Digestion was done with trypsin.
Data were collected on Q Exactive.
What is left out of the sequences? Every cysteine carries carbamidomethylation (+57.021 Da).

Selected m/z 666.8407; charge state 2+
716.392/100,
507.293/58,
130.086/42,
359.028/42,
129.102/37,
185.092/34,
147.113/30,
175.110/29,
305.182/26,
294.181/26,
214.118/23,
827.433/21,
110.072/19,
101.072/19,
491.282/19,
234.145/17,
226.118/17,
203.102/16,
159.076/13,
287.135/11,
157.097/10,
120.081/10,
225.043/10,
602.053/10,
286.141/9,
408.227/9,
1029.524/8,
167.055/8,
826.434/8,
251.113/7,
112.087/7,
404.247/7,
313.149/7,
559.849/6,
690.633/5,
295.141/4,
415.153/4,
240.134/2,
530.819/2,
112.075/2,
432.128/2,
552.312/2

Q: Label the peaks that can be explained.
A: 147.11 (y1); 234.15 (y2); 305.18 (y3); 404.25 (y4); 491.28 (y5); 716.39 (y7); 1029.52 (y10); 203.10 (b2); 129.10 (y1-H2O); 130.09 (y1-NH3); 826.43 (y8-H2O); 827.43 (y8-NH3); 185.09 (b2-H2O); 286.14 (b3-H2O); 175.11 (a2); 159.08 (TG internal); 226.12 (QP internal); 287.14 (TGQ internal); 295.14 (PQS-H2O internal); 313.15 (PQS internal); 101.07 (imm. Q)

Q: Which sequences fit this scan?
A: TTTGQQPQSVASK
Probability correct: 99%
Not ruled out: none

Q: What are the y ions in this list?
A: y1, y2, y3, y4, y5, y7 and y10.

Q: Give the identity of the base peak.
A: The identity of the m/z 716.392 peak is y7: the last 7 residues (PQSVASK), charge 1+.

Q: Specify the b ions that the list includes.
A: b2.